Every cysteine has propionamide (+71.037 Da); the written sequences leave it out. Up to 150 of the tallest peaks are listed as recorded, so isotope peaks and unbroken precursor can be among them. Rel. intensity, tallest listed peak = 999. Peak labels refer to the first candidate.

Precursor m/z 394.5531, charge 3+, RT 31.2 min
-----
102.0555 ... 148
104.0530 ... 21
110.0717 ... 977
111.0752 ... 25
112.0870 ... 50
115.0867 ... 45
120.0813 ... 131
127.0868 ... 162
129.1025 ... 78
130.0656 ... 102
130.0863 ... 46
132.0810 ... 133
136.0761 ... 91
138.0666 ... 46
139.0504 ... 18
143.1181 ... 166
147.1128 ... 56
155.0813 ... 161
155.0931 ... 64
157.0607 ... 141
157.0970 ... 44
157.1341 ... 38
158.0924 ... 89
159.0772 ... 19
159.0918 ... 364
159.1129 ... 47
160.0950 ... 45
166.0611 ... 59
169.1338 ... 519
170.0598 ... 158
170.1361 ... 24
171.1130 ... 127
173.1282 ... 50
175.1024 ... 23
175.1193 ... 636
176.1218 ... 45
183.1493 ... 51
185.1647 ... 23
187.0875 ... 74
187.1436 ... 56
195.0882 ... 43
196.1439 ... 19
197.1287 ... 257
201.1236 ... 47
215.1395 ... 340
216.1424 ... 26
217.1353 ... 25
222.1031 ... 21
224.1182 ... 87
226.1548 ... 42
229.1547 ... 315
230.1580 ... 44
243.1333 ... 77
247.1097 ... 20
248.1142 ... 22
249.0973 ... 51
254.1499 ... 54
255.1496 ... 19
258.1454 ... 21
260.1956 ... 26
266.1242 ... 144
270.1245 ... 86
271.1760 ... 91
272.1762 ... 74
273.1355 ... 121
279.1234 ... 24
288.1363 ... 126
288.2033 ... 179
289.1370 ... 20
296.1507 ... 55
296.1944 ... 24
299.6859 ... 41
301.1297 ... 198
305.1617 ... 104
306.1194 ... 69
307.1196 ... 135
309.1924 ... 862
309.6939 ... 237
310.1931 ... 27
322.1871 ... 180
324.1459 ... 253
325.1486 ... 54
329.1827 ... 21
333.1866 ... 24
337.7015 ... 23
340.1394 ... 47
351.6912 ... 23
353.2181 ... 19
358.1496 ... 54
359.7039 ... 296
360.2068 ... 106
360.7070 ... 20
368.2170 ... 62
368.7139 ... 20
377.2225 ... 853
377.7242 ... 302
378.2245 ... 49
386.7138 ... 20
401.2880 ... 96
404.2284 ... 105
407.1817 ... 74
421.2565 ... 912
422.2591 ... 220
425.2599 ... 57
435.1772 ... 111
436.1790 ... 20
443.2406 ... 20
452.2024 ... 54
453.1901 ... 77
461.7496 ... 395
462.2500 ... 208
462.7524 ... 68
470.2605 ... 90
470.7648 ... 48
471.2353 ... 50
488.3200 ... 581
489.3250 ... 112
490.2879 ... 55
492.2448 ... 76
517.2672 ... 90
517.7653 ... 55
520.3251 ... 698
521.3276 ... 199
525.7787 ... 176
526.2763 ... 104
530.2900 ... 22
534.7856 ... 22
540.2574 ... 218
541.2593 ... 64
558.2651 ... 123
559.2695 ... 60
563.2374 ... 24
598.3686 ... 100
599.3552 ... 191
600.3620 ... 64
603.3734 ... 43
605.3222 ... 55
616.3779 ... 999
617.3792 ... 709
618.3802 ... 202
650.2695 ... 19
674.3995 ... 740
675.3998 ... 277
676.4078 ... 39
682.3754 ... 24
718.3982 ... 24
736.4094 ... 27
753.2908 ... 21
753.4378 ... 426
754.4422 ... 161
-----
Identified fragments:
y1 +R: 175.1193
y2 +L: 288.2033
y3 +L: 401.2880
y4 +S: 488.3200
y5 +Q: 616.3779
y6 +H: 753.4378
y6++: 377.2225
y7++ +W: 470.2605
y8++ +E: 534.7856
b2 +LE: 243.1333
y1-NH3: 158.0924
y2-NH3: 271.1760
y5-H2O: 598.3686
y5-NH3: 599.3552
y5-H2O++: 299.6859
y6-NH3: 736.4094
y6-H2O++: 368.2170
y7-NH3++: 461.7496
y8-H2O++: 525.7787
a2: 215.1395
int. QSL: 329.1827
int. EWH-H2O: 435.1772
int. WHQ: 452.2024
int. EWH: 453.1901
immonium E: 102.0555
immonium H: 110.0717
immonium R-NH3: 112.0870
immonium W: 159.0918
immonium H iso1: 111.0752
immonium W iso1: 160.0950
y1 iso1: 176.1218
a2 iso1: 216.1424
y6++ iso1: 377.7242
y6++ iso2: 378.2245
int. EWH-H2O iso1: 436.1790
y7-NH3++ iso1: 462.2500
y7-NH3++ iso2: 462.7524
y7++ iso1: 470.7648
y4 iso1: 489.3250
y8-H2O++ iso1: 526.2763
y5-NH3 iso1: 600.3620
y5 iso1: 617.3792
y5 iso2: 618.3802
y6 iso1: 754.4422
Suggested sequence: LEWHQSLLR [99%]
PTMs: none
Elemental formula: C54H84N16O14
Calculated mass: 1180.6353 Da
Precursor error: +1.8 ppm
Bond coverage: 8 of 8
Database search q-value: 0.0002
Observed mass: 1180.637 Da
Stretches of unproven order: none

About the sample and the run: The protease used was trypsin. Instrument | Q Exactive.